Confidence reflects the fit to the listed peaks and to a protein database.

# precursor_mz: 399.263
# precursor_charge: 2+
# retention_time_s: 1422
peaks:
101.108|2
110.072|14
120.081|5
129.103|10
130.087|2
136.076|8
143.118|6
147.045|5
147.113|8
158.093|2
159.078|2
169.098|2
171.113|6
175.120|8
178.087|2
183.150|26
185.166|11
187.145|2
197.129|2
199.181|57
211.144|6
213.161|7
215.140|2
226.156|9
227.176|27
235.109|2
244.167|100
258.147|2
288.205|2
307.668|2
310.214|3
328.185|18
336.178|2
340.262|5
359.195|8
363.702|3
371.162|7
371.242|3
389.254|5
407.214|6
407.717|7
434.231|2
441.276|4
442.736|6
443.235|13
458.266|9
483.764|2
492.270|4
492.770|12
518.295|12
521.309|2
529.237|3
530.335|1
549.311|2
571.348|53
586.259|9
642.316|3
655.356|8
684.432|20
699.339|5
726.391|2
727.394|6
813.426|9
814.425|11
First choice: LLLVDPK
Certainty: tentative, 50%
Next best: LILVDPK, tentative, 50%
Measured neutral mass: 796.511 Da
Interpreted peaks (first sequence): 101.108 -> imm. K, 129.103 -> y1-H2O, 130.087 -> y1-NH3, 147.113 -> y1, 185.166 -> int LV-CO, 199.181 -> a2, 213.161 -> int LV, 226.156 -> y2-H2O, 227.176 -> b2, 244.167 -> y2, 340.262 -> b3, 359.195 -> y3, 441.276 -> int LLVD, 458.266 -> y4, 571.348 -> y5, 684.432 -> y6

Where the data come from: The study's record names Nitratidesulfovibrio vulgaris str. Hildenborough and Methanococcus maripaludis S2. The peptides come from proteins digested with trypsin. Acquired on Orbitrap Exploris 480 with HCD.